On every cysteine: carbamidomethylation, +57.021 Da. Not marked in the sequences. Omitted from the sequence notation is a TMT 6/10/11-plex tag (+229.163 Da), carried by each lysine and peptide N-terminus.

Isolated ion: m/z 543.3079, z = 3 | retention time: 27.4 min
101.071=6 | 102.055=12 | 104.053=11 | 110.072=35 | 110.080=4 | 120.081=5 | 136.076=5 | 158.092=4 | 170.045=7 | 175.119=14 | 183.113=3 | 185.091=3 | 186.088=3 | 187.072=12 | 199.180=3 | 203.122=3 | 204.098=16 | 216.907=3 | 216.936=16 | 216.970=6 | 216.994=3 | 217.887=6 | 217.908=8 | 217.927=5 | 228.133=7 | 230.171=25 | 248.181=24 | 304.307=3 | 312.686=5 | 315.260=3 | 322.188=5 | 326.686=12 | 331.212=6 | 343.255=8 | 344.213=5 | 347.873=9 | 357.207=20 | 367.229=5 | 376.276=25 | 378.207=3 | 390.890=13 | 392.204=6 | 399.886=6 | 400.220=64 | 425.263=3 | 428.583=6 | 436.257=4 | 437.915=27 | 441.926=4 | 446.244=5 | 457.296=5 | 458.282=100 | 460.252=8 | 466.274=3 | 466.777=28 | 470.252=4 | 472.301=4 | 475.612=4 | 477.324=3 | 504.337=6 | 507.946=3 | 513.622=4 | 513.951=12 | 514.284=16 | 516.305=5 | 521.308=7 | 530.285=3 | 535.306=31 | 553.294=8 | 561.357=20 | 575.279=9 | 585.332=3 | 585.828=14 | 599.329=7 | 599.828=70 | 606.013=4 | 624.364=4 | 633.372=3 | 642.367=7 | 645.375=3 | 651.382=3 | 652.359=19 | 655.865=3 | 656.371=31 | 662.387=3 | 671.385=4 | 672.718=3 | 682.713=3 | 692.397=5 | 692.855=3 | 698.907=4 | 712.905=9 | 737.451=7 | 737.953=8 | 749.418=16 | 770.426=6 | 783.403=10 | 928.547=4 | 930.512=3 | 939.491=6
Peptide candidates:
  TDKEHELLNA (firm)
Chemical formula: C65[13C]8H120N16[15N]2O23 | Precursor error: +2.2 ppm | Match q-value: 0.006 | Protein: Islet cell autoantigen 1 (Ica1, Q63054) | Position in protein: 471-480
Fragment matches: 599.828 is b6²⁺, 110.072 is imm(H), 535.306 is b5²⁺, 656.371 is b7²⁺, 466.777 is b4²⁺, 230.171 is intact tag, 204.098 is y2, 187.072 is y2-NH3, 102.055 is imm(E), 712.905 is b8²⁺, 446.244 is b2, 624.364 is internal KEH, 186.088 is y2-H2O

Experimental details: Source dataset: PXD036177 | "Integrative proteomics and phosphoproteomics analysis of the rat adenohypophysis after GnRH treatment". The analysed material came from Rattus norvegicus. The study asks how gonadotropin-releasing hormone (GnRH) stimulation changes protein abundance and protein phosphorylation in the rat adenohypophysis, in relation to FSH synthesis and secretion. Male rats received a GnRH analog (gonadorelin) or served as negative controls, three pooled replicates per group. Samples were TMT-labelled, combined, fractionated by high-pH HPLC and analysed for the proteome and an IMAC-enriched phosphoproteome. Sample conditions: material: adenohypophysis; multiplexed conditions: negative control and GnRH (gonadorelin) treated. Protease for the digest: trypsin. Spectra from Q Exactive HF, fragmentation method HCD.